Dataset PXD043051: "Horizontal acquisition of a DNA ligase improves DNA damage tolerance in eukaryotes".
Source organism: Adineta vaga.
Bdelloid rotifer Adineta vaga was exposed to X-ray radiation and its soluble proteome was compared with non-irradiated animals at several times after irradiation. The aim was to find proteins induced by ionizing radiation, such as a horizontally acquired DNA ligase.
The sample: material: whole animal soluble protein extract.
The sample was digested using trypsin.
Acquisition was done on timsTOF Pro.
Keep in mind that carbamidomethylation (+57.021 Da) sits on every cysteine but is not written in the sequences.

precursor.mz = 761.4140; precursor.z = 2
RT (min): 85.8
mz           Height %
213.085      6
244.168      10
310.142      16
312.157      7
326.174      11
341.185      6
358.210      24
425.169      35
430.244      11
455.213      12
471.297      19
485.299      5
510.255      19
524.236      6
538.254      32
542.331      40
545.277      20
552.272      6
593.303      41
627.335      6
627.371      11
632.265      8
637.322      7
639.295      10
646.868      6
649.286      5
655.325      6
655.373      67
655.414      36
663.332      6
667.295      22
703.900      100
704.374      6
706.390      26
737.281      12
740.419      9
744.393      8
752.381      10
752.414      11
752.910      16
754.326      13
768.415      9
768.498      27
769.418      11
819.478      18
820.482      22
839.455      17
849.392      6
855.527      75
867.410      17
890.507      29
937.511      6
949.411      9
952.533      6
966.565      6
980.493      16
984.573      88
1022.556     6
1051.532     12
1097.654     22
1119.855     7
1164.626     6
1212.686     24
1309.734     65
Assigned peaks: y(13)++ at 703.900; y(9)+ at 984.573; y(8)+ at 855.527; y(12)++ at 655.373; y(12)+ at 1309.734; y(5)+ at 542.331; y(6)+ at 655.414; b(4)+ at 425.169; b(5)+ at 538.254; y(7)+ at 768.498; y(11)+ at 1212.686; y(3)+ at 358.210; y(10)+ at 1097.654; b(6)+ at 667.295; y(4)+ at 471.297; a(5)+ at 510.255; b(8)+ at 867.410; b(9)+ at 980.493; b(3)+ at 310.142; parent-H2O++ isotope at 752.910; b(7)+ at 754.326; int PDIE at 455.213; b(10)+ at 1051.532; parent-H2O++ at 752.414; int PDI at 326.174; y(2)+ at 244.168; a(6)+ at 639.295; b(2)+ at 213.085; b(11)+ at 1164.626; y(9)-H2O+ at 966.565; b(8)-H2O+ at 849.392; y(3)-NH3+ at 341.185; b(6)-H2O+ at 649.286
Possible sequences:
  DPPDIESLLALNPK (secure, 99%)
Calculated mass: 1520.8086 Da; Error: +3.2 ppm; Bond coverage: 12 of 13; Residues whose order the peaks leave open: P13-K14
Looks chimeric with: CVTAISDGGSFGELALIYGTPR, 3+, precursor 762.05. Ions: y(4)+ at 430.244; b(5)+ at 545.277; y(5)+ at 593.303; y(6)+ at 706.390; y(7)+ at 819.478; y(8)+ at 890.507